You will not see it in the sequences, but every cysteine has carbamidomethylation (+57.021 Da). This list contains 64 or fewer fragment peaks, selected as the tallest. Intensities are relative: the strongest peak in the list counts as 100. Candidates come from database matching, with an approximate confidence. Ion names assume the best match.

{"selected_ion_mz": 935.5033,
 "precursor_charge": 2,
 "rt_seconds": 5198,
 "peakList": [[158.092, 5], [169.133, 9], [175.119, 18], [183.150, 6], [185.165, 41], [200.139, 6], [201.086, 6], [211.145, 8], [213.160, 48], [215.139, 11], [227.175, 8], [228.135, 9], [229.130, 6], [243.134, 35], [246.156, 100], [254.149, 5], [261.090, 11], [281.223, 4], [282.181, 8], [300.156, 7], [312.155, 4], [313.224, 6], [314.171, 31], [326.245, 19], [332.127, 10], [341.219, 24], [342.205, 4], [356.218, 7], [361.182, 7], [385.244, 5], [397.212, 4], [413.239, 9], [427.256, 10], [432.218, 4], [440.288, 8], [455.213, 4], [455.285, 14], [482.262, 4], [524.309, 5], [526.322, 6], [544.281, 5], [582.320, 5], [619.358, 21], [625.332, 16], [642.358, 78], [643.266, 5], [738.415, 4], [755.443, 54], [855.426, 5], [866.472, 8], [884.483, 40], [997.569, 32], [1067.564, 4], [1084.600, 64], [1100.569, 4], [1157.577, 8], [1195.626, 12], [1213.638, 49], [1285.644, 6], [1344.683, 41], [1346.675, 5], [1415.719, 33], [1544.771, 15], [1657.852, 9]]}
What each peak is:
* 175.119 = y1
* 246.156 = y2
* 361.182 = y3
* 432.218 = y4
* 642.358 = y6
* 755.443 = y7
* 884.483 = y8
* 997.569 = y9
* 1084.600 = y10
* 1213.638 = y11
* 1344.683 = y12
* 1415.719 = y13
* 1544.771 = y14
* 1657.852 = y15
* 213.160 = b2
* 326.245 = b3
* 455.285 = b4
* 526.322 = b5
* 158.092 = y1-17
* 229.130 = y2-17
* 625.332 = y6-17
* 738.415 = y7-17
* 866.472 = y8-18
* 1067.564 = y10-17
* 1195.626 = y11-18
* 855.426 = b8-18
* 185.165 = a2
* 183.150 = int(LP-28)
* 201.086 = int(EA)
* 211.145 = int(LP)
* 215.139 = int(LE-28)
* 227.175 = int(IL)
* 243.134 = int(LE)
* 261.090 = int(ME)
* 282.181 = int(PLA)
* 300.156 = int(LAD)
* 314.171 = int(LEA)
* 332.127 = int(EAM)
* 356.218 = int(ILE)
* 397.212 = int(PLAD)
* 427.256 = int(ILEA)
Sequence: VILEAMESLELPLADAR
Conf.: 99%
Other possibilities: n/a
PTMs: none
Molecular formula: C82H140N20O27S
Calculated monoisotopic mass: 1868.9918 Da
Backbone bonds with an ion: 14 of 16
Protein match: Guanine nucleotide-binding protein alpha-1 subunit (MMYC01_208240, A0A175VTY7)
Location: 83-99
Taxon: Madurella mycetomatis

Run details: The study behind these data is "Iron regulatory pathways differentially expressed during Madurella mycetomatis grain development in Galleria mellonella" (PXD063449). Sampled organism(s): Madurella mycetomatis. Experimental condition: strain: MM55; material: mycelia; treatment: iron limitation; time: 7 days; medium: iron-deplete yeast nitrogen base with glucose and glutamine, pH 6.5; extract: SDS lysate, FASP tryptic digest. The proteins underwent trypsin digestion. How were the spectra acquired? On Q Exactive, using HCD.